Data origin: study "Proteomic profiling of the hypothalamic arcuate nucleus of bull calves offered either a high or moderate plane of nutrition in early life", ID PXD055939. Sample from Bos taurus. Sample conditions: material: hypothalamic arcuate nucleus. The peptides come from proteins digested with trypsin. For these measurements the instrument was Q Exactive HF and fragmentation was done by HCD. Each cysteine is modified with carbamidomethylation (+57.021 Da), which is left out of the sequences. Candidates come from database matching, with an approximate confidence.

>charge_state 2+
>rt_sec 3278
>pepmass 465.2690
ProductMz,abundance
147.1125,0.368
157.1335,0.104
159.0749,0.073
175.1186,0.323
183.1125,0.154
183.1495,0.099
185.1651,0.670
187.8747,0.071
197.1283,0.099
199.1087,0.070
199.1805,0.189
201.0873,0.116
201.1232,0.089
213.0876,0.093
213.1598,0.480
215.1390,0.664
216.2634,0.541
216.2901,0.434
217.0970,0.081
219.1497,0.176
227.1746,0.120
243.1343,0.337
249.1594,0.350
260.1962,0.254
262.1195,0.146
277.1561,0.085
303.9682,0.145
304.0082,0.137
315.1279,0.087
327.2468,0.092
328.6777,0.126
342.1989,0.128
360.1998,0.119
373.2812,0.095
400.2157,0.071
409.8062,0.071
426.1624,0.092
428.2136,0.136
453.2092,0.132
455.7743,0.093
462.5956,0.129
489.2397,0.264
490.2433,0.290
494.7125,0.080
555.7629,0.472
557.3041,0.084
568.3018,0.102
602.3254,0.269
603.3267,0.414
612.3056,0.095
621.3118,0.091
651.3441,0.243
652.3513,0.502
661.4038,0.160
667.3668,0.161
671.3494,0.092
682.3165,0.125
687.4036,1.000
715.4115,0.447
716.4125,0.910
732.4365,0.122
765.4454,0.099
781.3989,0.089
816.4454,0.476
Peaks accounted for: y1 +K (147.1125) | y2 +L (260.1962) | y3 +L (373.2812) | y6 +AQD (687.4036) | y7 +E (816.4454) | b2 +IE (243.1343) | y7-NH3(2+) (400.2157) | a2 (215.1390) | AQD internal (315.1279) | AQDL internal (428.2136)
Candidates:
1. IEAQDLLK	high, 95%
Mods: none
Molecular formula: C41H72N10O14
Calculated monoisotopic mass: 928.5229 Da
Mass error: +0.5 ppm
Intensity explained: 24%
Bonds covered: 5 of 7
Species: Bos taurus
Likely interfering peptide: VLLLEANR (2+, m/z 464.28): y1 (175.1186) | b2 (213.1598) | y3 (360.1998) | y4 (489.2397) | y5 (602.3254) | y6 (715.4115)